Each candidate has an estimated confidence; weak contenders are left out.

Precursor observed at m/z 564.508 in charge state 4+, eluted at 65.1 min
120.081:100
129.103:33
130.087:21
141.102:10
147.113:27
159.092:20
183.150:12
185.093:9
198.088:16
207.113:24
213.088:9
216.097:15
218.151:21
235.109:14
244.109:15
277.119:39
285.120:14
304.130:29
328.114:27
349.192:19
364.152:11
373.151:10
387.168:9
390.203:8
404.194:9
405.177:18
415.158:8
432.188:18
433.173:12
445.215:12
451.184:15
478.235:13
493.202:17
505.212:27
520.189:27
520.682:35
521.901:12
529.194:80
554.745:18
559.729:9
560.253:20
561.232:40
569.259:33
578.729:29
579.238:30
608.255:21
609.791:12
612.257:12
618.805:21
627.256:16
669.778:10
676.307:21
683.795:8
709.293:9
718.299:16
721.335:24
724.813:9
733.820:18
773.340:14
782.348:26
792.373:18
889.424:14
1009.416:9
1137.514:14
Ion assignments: none made
Putative peptide: no reliable match
Neutral mass: 2254.003 Da

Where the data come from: Sampled organism(s): Homo sapiens. Experimental condition: strain: HEK293T; material: cells; genotype: Flag-YAP with HA-TAK1 overexpression; extract: anti-Flag immunoprecipitate (YAP). The peptides come from proteins digested with trypsin. Acquisition details: instrument LTQ Orbitrap Elite, fragmentation HCD.